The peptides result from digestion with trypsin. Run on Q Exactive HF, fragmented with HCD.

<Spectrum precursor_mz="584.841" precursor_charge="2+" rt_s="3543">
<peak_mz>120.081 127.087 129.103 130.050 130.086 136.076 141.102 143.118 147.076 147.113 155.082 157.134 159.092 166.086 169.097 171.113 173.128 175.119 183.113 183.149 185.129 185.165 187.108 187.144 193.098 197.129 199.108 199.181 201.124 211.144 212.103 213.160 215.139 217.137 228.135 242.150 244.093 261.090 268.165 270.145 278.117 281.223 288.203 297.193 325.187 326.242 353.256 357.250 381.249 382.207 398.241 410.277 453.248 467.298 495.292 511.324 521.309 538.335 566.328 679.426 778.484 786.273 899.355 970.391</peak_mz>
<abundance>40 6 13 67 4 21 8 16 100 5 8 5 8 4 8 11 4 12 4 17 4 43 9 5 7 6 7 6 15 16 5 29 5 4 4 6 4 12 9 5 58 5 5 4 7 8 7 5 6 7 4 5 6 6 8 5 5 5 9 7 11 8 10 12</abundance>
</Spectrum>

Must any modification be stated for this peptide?
Negative.

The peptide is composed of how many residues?
Number of residues: 12.

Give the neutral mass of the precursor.
With 1.00728 as the proton mass, (m/z − 1.00728) × 2 = 1167.667 Da.

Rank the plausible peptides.
LVLAGGPLGIMQ - secure, 99%

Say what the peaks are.
147.08: y1, 278.12: y2, 213.16: b2, 326.24: b3, 511.32: b6, 778.48: b9, 130.05: y1-NH3, 261.09: y2-NH3, 185.17: a2, 127.09: internal GP-CO, 143.12: internal LG-CO, 155.08: internal GP, 157.13: internal LA-CO, 171.11: internal LG, 183.15: internal PL-CO, 185.13: internal LA, 211.14: internal PL, 212.10: internal GGP, 242.15: internal LAG, 268.17: internal GPL, 325.19: internal GGPL, 381.25: internal PLGI

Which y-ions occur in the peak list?
y1 and y2.